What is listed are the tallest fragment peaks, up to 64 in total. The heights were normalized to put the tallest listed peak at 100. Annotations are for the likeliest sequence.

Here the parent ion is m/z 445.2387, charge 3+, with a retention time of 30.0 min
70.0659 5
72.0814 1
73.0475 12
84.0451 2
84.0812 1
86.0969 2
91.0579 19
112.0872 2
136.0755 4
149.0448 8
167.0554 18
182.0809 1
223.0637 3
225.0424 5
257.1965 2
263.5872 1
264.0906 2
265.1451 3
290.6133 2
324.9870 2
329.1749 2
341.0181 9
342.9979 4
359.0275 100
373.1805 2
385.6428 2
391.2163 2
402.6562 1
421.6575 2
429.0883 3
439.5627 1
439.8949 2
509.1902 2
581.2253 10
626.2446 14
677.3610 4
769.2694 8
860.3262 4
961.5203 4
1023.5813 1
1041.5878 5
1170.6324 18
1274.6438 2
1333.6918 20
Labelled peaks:
182.0809 y1
677.3610 y5
961.5203 y7
373.1805 b3
265.1451 b4++
329.1749 b5++
1023.5813 b8
439.5627 prec-NH3+++
1333.6918 prec
70.0659 Imm-P
84.0451 Imm-E-H2O
86.0969 Imm-L/I
112.0872 Imm-R-NH3
136.0755 Imm-Y
Rank 1: RTDRQPLREY
Probability: 90%
Molecular formula: C56H92N20O18 | Matched intensity: 17% | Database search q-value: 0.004 | Protein's organism: Homo sapiens | Neutral mass: 1332.694 Da

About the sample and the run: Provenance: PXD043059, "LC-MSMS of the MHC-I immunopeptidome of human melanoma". The specimen is from Homo sapiens. Recorded for this sample: extract: MHC class I immunoprecipitated peptides. The experiment did not involve protease digestion of the sample. Spectra were acquired on orbitrap.